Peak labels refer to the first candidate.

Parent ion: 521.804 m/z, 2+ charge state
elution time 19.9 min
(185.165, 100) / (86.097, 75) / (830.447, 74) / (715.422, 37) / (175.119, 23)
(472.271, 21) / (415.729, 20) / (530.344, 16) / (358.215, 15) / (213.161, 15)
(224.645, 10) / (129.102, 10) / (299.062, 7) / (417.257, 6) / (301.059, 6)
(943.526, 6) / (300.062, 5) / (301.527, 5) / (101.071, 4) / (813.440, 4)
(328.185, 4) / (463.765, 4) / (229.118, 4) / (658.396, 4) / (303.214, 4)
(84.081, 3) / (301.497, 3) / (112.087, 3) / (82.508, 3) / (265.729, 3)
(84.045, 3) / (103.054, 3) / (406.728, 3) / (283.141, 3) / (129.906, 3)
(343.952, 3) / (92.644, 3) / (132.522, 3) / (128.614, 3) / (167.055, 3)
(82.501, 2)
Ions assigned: 175.119 = y_1, 303.214 = y_2, 417.257 = y_3, 530.344 = y_4, 658.396 = y_5, 715.422 = y_6, 358.215 = y_6²⁺, 830.447 = y_7, 415.729 = y_7²⁺, 943.526 = y_8, 472.271 = y_8²⁺, 213.161 = b_2, 328.185 = b_3, 406.728 = y_7-H2O²⁺, 185.165 = a_2, 229.118 = internal ID, 84.045 = Q-NH3 immonium, 84.081 = K-NH3 immonium, 86.097 = L/I immonium, 101.071 = Q immonium, 112.087 = R-NH3 immonium
Proposed sequence: VIDGQLNKR
Est. probability: 0.99
Close rivals: nothing close
Modified residues: none | Formula: C44H79N15O14 | Intensity explained: 84% | Backbone bonds with an ion: 8 of 8 | Protein: Elongation factor 4 (lepA, A0ABY6I518) | Residues: 231-239 | Species: Streptomyces peucetius | Stretches of unproven order: none

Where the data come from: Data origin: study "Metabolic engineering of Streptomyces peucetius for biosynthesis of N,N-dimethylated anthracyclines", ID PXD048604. Material from Streptomyces peucetius subsp. caesius was analysed. enzyme=trypsin. Instrument = Q Exactive HF; fragmentation = HCD.